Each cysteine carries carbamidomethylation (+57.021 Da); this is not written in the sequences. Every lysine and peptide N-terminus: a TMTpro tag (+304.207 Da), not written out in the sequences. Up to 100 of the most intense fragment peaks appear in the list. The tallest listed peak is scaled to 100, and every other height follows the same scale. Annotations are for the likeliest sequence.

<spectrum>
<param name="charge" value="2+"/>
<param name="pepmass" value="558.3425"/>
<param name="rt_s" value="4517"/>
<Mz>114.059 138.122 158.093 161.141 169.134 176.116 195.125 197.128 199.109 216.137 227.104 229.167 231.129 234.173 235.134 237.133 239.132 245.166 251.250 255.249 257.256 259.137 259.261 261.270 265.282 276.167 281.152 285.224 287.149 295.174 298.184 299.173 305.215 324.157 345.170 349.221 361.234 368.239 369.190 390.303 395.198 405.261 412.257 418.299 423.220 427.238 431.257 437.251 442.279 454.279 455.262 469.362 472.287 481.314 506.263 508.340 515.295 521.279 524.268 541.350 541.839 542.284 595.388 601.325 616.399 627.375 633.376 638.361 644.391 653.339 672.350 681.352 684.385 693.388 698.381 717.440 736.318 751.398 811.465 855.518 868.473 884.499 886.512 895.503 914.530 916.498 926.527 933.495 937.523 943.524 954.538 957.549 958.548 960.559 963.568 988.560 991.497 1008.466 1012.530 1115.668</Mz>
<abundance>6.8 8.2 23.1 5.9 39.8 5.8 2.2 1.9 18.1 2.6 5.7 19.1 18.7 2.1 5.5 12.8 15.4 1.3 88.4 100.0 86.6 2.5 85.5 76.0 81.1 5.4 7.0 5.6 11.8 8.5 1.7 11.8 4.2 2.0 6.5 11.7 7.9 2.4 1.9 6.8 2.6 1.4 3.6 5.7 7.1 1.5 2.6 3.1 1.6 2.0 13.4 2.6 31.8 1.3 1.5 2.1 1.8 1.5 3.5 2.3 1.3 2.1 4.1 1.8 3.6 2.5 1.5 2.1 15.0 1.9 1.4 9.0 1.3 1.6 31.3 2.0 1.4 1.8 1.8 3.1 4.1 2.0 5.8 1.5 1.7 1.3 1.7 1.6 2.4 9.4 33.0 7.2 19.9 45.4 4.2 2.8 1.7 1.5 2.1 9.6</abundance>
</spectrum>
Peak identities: y2 at 276.17 | y4 at 472.29 | y5 at 601.33 | y6 at 698.38 | b1 at 418.30 | b3 at 644.39 | y1-NH3 at 158.09 | y2-NH3 at 259.14 | y4-H2O at 454.28 | y4-NH3 at 455.26 | y6-NH3 at 681.35 | a1 at 390.30 | a3 at 616.40 | precursor at 1115.67 | tag ion at 305.22
Leading candidate: LPEPVTR, 90%
Modified residues: only the fixed ones; Molecular formula: C44[13C]7H87N11[15N]2O14; Error: +3.0 ppm; Backbone bonds with an ion: 4 of 6; Order not shown by the fragments: P4-V5, T6-R7

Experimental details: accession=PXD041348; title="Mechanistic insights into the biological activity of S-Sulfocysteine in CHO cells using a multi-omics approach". The sample derives from Cricetulus griseus. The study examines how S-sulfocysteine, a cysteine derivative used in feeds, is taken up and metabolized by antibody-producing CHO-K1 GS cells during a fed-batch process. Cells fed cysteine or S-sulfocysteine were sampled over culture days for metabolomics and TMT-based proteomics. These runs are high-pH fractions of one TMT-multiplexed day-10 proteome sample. Experimental condition: run type: fraction series; strain: CHO-K1 GS; material: cells; extract: tryptic peptides, high pH reversed-phase fraction; fraction: fraction 2. The proteins underwent trypsin digestion. The data come from timsTOF Pro.